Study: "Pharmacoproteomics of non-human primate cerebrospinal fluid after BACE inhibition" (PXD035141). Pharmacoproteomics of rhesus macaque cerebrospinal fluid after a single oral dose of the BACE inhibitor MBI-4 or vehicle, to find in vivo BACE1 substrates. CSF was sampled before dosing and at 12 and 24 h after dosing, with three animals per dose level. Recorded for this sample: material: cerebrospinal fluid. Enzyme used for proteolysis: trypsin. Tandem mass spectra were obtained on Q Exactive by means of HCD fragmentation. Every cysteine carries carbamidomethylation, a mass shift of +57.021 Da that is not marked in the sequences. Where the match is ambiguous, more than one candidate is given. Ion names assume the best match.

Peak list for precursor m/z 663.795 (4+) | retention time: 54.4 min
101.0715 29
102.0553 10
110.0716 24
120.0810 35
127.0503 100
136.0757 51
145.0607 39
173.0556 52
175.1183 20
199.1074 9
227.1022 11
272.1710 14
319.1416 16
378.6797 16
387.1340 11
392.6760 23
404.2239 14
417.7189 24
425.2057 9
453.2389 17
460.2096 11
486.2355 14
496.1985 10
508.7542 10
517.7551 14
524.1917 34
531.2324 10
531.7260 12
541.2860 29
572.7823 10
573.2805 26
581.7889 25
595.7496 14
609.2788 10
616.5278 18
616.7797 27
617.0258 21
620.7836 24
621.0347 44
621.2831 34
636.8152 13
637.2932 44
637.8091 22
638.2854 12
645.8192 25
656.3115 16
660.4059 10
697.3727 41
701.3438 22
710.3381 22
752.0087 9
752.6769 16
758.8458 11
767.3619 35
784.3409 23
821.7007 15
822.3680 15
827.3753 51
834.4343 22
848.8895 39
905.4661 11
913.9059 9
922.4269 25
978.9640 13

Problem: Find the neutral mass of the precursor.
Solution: Evaluating 4 × (m/z − 1.00728) gives 2651.151 Da.

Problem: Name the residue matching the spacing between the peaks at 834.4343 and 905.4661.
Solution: A residue mass of 71.0371, that of alanine (A), matches the observed gap of 71.0318.

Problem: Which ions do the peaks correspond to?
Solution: 101.07 is Imm-Q, 102.06 is Imm-E, 110.07 is Imm-H, 120.08 is Imm-F, 136.08 is Imm-Y, 145.06 is a2, 173.06 is b2, 175.12 is y1, 199.11 is internal PE-28, 227.10 is internal PE, 387.13 is internal PEC, 404.22 is y3, 417.72 is y7(2+), 453.24 is y8(2+), 508.75 is y9-18(2+), 517.76 is y9(2+), 524.19 is internal PECH, 541.29 is y4, 572.78 is y10-18(2+), 573.28 is y10-17(2+), 581.79 is y10(2+), 620.78 is y20(4+), 621.03 is y20(4+) M+1, 621.28 is y20(4+) M+2, 636.82 is y11-18(2+), 645.82 is y11(2+), 697.37 is y6, 710.34 is y12(2+), 752.01 is y18(3+), 758.85 is y13-17(2+), 767.36 is y13(2+), 784.34 is internal PECHLF, 827.38 is y20(3+), 834.43 is y7, 848.89 is y14(2+), 905.47 is y8, 913.91 is y15-17(2+), 922.43 is y15(2+), 978.96 is y16(2+)

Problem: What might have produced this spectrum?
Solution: GDPECHLFYNEQQEAHGVHTQR
Est. probability: 99%
Could also be: none close